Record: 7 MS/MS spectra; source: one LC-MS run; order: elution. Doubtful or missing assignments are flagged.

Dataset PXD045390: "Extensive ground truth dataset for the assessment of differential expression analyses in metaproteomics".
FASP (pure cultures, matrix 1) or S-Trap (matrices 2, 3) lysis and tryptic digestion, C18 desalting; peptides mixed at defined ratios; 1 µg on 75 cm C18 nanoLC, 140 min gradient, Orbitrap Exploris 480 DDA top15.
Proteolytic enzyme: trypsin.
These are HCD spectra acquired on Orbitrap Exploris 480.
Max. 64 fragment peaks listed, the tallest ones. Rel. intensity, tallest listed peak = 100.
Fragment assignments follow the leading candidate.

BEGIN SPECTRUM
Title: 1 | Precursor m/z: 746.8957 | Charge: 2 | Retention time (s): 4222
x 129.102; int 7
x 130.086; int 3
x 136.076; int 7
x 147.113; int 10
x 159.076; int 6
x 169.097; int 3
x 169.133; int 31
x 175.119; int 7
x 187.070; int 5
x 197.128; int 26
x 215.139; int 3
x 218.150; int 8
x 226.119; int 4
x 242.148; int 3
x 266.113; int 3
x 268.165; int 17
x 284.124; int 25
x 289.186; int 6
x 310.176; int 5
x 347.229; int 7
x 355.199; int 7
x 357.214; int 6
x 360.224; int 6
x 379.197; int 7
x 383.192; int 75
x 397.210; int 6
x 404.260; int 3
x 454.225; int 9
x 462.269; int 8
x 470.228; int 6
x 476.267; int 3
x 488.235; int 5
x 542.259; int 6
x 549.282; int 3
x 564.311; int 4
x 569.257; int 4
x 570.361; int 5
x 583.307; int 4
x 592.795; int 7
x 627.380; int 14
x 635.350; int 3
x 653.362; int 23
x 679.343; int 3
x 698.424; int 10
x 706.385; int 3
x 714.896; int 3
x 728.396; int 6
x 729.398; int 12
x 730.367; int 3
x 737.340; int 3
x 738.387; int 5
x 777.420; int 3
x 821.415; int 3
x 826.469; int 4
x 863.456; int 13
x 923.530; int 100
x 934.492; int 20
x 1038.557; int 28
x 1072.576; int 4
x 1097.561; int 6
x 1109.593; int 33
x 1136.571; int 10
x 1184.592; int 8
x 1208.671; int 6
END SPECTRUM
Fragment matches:
mz,ion
147.113,y1 +K
218.150,y2 +A
289.186,y3 +A
360.224,y4 +A
570.361,y6 +PI
627.380,y7 +G
698.424,y8 +A
826.469,y9 +Q
923.530,y10 +P
462.269,y10++
1038.557,y11 +D
1109.593,y12 +A
1208.671,y13 +V
653.362,y14++ +P
187.070,b2 +DA
284.124,b3 +P
383.192,b4 +V
454.225,b5 +A
569.257,b6 +D
129.102,y1-H2O
130.086,y1-NH3
266.113,b3-H2O
159.076,a2
355.199,a4
169.097,int AP
169.133,int PV-CO
197.128,int PV
226.119,int PQ
268.165,int APV
564.311,int PQAGPI
Rank 1: DAPVADPQAGPIAAAK at M+1
Confidence in the match: 99%
Backbone bonds with an ion: 13 of 15; Observed mass: 1491.777 Da (M+1 peak); Order not shown by the fragments: D1-A2, P11-I12

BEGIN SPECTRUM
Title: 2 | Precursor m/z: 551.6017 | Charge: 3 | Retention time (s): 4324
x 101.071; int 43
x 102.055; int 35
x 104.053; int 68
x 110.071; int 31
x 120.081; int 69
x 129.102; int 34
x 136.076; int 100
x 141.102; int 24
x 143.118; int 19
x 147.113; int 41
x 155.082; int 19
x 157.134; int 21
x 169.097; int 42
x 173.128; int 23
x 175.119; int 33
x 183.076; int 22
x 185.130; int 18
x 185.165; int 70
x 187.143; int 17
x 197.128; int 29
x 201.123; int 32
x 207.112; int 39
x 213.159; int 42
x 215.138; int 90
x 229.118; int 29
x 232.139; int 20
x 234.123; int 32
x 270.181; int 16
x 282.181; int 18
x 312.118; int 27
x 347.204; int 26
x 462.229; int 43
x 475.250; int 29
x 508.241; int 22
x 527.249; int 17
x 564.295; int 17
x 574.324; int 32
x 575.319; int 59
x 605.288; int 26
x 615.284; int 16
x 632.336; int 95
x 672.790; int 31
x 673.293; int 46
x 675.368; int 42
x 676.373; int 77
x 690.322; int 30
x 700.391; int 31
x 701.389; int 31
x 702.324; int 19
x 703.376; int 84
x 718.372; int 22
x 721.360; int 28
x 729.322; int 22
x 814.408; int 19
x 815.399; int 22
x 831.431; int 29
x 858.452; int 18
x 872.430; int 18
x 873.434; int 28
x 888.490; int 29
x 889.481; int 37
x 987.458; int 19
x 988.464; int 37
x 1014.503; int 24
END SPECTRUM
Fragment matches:
mz,ion
175.119,y1 +R
347.204,y3 +TA
462.229,y4 +D
575.319,y5 +I
632.336,y6 +G
703.376,y7 +A
831.431,y8 +Q
690.322,b7
814.408,y8-NH3
673.293,b7-NH3
234.123,a2
101.071,immonium Q
104.053,immonium M
120.081,immonium F
Rank 1: NFGQTAAMQAGIDTAR at M+1
Confidence in the match: 99%
Backbone bonds with an ion: 8 of 15; Observed mass: 1651.783 Da (M+1 peak); Order not shown by the fragments: N1-A7, T14-A15

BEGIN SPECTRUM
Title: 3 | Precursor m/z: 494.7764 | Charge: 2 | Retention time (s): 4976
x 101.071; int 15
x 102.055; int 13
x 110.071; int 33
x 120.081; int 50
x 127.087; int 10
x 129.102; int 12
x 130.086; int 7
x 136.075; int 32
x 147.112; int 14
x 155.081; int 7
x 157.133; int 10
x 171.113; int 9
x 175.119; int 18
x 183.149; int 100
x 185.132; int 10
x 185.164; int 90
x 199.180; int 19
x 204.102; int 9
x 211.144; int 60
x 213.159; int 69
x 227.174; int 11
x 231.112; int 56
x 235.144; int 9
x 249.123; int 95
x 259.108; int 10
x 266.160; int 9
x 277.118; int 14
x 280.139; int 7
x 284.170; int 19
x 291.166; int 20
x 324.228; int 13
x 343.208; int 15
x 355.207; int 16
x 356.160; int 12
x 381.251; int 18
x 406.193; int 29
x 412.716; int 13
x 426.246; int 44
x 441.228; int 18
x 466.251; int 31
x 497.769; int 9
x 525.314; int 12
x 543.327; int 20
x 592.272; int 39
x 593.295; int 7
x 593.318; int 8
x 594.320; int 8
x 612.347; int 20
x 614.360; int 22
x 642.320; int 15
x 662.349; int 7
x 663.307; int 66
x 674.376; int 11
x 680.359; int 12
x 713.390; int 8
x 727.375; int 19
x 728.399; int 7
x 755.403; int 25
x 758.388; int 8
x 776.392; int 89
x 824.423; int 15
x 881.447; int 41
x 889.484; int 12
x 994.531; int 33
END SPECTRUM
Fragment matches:
mz,ion
147.112,y1 +K
291.166,y3 +GS
406.193,y4 +N(deam)
592.272,y5 +W
663.307,y6 +A
776.392,y7 +I
889.484,y8 +L
213.159,b2 +VL
755.403,b7
129.102,y1-H2O
130.086,y1-NH3
758.388,y7-H2O
824.423,b8-H2O
185.164,a2
Rank 1: VLIAWN(deam)GSK
Confidence in the match: 99%
Backbone bonds with an ion: 8 of 8; Observed mass: 987.538 Da; Order not shown by the fragments: none

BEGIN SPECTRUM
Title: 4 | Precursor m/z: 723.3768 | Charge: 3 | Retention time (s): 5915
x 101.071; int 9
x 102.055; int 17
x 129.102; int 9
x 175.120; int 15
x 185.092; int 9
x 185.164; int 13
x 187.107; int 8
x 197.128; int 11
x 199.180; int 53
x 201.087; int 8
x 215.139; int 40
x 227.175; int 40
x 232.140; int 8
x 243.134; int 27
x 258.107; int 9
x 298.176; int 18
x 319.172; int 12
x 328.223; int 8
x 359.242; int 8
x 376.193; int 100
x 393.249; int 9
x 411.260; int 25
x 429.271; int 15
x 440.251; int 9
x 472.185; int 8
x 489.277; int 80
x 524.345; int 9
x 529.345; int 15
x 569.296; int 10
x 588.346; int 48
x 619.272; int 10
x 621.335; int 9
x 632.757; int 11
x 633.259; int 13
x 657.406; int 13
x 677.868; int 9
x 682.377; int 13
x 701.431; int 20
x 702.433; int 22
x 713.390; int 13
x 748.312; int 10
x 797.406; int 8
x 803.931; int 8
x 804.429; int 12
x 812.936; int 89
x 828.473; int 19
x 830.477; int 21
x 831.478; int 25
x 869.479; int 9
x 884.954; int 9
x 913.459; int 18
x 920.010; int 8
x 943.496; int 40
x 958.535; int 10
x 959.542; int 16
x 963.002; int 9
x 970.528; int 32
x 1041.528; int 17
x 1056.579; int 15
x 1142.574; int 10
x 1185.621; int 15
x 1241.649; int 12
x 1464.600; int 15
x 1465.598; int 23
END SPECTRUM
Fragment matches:
mz,ion
1041.528,y10
1142.574,y11 +T
1241.649,y12 +V
621.335,y12++
677.868,y13++ +I
713.390,y14++ +A
884.954,y17++ +PDM
913.459,y18++ +G
963.002,y19++ +V
243.134,b2 +EI
129.102,y1-H2O
102.055,a1
215.139,a2
Rank 1: EIVGPDMAIVTPGIRPDGSDK at M+1
Confidence in the match: 90%
Backbone bonds with an ion: 8 of 20; Observed mass: 2167.109 Da (M+1 peak); Order not shown by the fragments: E1-I2, P5-M7, P12-K21

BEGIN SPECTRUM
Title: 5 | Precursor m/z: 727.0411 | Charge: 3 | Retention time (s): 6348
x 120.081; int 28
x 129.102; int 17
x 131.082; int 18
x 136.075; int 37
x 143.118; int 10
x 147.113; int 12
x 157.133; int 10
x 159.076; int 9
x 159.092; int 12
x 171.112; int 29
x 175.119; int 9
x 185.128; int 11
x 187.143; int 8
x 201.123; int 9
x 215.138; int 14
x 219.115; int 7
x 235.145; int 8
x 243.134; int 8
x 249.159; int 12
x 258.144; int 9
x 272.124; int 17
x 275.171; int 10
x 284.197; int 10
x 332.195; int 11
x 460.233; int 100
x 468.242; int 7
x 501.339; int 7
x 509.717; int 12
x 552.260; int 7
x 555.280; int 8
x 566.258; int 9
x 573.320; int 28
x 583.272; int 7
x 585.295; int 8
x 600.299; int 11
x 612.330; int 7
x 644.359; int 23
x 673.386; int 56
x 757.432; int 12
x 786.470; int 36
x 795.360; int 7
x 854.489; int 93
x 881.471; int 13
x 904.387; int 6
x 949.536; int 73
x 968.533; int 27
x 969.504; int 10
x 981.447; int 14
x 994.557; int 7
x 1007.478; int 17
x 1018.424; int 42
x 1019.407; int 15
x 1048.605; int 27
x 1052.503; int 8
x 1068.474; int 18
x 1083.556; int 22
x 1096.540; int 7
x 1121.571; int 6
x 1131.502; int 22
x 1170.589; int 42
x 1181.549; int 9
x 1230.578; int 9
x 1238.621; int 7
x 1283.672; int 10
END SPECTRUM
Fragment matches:
mz,ion
147.113,y1 +K
275.171,y2 +Q
501.339,y4 +LI
673.386,y6 +GD
786.470,y7 +I
949.536,y8 +Y
1048.605,y9 +V
159.076,b2 +SA
904.387,b8
1018.424,b9 +N
509.717,b9++
1131.502,b10 +I
566.258,b10++
1230.578,b11 +V
129.102,y1-H2O
258.144,y2-NH3
131.082,a2
136.075,immonium Y
Rank 1: SAN(deam)C(cam)LKNDNIVYIGDLIQK
Confidence in the match: 50%
Also possible: SANC(cam)LKN(deam)DNIVYIGDLIQK (40%); SANC(cam)LKNDN(deam)IVYIGDLIQK (5%)
Observed mass: 2178.101 Da

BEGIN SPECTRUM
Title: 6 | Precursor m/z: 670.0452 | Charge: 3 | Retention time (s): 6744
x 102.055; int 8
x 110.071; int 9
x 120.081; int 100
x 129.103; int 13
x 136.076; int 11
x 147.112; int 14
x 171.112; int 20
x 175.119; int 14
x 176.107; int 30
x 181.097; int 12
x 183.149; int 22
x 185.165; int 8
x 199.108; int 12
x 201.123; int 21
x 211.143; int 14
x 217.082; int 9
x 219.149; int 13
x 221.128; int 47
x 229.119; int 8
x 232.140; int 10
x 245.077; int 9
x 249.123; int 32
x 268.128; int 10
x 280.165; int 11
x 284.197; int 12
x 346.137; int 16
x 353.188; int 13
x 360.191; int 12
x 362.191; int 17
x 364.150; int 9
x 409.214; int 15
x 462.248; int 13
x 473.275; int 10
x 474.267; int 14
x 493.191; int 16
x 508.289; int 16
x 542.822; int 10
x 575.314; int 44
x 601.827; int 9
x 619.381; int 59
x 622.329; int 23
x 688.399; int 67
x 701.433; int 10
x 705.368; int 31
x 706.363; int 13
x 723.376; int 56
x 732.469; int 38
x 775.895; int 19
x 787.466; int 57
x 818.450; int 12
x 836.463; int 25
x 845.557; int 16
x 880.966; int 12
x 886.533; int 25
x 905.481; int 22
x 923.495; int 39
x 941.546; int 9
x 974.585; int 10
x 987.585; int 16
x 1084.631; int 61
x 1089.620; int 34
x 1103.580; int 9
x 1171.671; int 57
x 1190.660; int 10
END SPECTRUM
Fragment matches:
mz,ion
175.119,y1 +R
232.140,y2 +G
474.267,y4 +EL
575.314,y5 +T
688.399,y6 +L
787.466,y7 +V
886.533,y8 +V
987.585,y9 +T
1084.631,y10 +P
542.822,y10++
1171.671,y11 +S
409.214,b4
508.289,b5 +V
622.329,b6 +N
723.376,b7 +T
362.191,b7++
836.463,b8 +I
923.495,b9 +S
462.248,b9++
705.368,b7-H2O
353.188,b7-H2O++
818.450,b8-H2O
905.481,b9-H2O
1103.580,b11-H2O
601.827,b12-H2O++
171.112,int GI
181.097,int PT-H2O
199.108,int PT
201.123,int TV
102.055,immonium E
110.071,immonium H
Rank 1: HGITVNTISPTVVLTELGR at M+1
Confidence in the match: 99%
Backbone bonds with an ion: 14 of 18; Observed mass: 2007.114 Da (M+1 peak); Order not shown by the fragments: H1-T4, E16-L17

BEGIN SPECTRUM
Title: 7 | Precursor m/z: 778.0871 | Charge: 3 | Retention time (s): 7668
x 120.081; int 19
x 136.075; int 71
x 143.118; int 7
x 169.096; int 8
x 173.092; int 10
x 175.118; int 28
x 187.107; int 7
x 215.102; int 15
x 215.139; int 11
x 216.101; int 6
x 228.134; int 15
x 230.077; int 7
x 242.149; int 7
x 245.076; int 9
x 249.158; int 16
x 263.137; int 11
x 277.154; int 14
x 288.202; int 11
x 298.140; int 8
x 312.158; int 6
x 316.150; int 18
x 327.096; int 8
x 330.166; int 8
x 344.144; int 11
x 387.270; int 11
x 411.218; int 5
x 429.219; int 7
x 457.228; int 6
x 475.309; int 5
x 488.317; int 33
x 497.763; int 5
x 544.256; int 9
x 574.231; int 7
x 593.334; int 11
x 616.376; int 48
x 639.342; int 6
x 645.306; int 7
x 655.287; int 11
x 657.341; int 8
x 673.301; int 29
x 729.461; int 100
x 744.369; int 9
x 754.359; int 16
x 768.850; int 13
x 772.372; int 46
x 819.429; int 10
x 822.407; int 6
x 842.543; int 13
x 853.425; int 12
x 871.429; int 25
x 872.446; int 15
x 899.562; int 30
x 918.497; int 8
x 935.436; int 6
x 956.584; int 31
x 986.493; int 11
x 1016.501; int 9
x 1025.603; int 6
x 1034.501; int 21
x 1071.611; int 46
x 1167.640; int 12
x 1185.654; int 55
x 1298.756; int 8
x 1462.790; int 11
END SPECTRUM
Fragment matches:
mz,ion
175.118,y1 +R
288.202,y2 +L
387.270,y3 +V
488.317,y4 +T
616.376,y5 +Q
729.461,y6 +L
842.543,y7 +I
899.562,y8 +G
956.584,y9 +G
1071.611,y10 +N(deam)
1185.654,y11 +N
593.334,y11++
215.102,b2 +VD
316.150,b3 +T
544.256,b5 +LD
673.301,b6 +E
772.372,b7 +V
1034.501,b9 +VY
1167.640,y11-H2O
298.140,b3-H2O
411.218,b4-H2O
655.287,b6-H2O
754.359,b7-H2O
853.425,b8-H2O
187.107,a2
645.306,a6
744.369,a7
215.139,int TL
228.134,int LN
230.077,int NN(deam)
242.149,int LQ
245.076,int DE
249.158,int YL-CO
263.137,int VY
277.154,int YL
330.166,int DTL
344.144,int DEV
457.228,int LDEV
136.075,immonium Y
Rank 1: VDTLDEVVYLNN(deam)GGILQTVLR
Confidence in the match: 98%
Backbone bonds with an ion: 17 of 20; Observed mass: 2331.239 Da; Order not shown by the fragments: V1-D2, L4-D5, V8-Y9